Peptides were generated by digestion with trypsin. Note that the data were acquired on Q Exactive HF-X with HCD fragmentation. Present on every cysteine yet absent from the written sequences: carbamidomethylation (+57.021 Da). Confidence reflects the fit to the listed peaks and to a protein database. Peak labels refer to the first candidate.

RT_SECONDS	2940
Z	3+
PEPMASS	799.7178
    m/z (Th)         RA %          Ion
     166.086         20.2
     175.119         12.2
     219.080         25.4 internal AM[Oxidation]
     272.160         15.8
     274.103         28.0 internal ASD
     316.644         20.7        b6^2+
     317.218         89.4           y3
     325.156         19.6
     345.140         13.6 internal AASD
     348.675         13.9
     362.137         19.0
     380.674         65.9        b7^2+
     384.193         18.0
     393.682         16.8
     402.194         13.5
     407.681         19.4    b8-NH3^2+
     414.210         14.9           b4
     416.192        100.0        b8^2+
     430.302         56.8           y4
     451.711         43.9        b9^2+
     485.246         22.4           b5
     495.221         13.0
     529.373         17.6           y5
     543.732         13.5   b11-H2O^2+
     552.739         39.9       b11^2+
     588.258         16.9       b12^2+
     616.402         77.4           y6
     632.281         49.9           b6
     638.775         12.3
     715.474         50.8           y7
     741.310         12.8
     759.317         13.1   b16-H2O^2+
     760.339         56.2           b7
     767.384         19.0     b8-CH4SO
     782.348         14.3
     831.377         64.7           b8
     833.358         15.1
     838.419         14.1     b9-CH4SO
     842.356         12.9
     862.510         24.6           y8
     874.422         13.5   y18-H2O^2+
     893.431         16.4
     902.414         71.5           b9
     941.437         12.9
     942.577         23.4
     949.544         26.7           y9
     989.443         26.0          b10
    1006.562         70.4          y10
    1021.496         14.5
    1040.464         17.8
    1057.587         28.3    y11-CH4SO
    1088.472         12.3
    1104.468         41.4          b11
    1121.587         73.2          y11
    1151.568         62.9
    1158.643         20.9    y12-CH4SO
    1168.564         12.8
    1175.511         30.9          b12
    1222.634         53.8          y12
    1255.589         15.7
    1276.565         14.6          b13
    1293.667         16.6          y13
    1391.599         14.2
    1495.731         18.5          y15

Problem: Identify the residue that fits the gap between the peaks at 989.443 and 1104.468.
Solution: gap=115.025; residue=aspartate (D); residue mass=115.027

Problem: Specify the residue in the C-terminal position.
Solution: Lysine, i.e. K.

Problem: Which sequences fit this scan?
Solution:
1. ARGEAM[Oxidation]QAASDATDGSM[Oxidation]VSVIGLK, probability 0.99

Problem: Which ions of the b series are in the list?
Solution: b4, b5, b6, b7, b8, b9, b10, b11, b12 and b13.

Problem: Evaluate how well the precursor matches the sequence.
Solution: That is an error of +0.2 ppm, since the calculated m/z is 799.7177.